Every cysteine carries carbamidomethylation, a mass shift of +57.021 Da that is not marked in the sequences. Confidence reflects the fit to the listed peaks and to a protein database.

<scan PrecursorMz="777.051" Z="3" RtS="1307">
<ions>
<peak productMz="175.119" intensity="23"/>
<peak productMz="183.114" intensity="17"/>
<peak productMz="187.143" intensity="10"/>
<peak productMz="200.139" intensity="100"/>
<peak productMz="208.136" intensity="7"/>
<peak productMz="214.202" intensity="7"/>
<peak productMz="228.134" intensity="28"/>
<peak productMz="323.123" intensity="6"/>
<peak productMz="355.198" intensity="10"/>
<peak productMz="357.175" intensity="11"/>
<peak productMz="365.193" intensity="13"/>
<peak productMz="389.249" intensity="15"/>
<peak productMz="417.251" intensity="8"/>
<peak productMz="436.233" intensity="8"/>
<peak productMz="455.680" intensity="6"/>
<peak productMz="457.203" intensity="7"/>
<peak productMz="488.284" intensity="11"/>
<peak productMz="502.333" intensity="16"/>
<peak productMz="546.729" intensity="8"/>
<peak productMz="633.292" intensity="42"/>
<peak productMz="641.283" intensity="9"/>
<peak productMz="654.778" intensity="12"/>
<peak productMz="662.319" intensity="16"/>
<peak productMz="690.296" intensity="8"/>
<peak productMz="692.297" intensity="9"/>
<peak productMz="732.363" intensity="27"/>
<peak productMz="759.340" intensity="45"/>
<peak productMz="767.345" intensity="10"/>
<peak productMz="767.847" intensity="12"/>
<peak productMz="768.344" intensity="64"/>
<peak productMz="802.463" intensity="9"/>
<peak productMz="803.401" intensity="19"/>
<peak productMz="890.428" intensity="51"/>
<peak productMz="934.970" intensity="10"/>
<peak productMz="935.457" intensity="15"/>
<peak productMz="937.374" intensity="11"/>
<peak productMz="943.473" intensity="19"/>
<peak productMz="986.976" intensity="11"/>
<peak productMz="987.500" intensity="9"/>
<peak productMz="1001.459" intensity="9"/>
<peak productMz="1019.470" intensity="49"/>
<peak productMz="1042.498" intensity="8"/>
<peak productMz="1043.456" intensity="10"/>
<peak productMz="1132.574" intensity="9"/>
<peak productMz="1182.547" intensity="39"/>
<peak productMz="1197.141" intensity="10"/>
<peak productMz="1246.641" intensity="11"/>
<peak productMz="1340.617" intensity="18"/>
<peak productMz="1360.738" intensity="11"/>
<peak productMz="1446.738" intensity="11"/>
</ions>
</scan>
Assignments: 389.249 (y3), 502.333 (y4), 802.463 (y7), 1132.574 (y10), 1246.641 (y11), 1446.738 (y13), 943.473 (y17++), 986.976 (y18++), 228.134 (b2), 357.175 (b3), 934.970 (y17-NH3++), 1042.498 (y19-H2O++), 200.139 (a2)
Potential peptides:
#1 NIESPNNNSLNNSESNVINKK | good
Formula: C94H157N31O38 | Matched intensity: 29% | Backbone bonds with an ion: 9 of 20

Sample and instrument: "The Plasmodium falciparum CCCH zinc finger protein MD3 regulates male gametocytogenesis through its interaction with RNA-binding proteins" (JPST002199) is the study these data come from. Sample details: organism: Plasmodium falciparum. Enzyme: trypsin. The spectra were recorded with HCD fragmentation.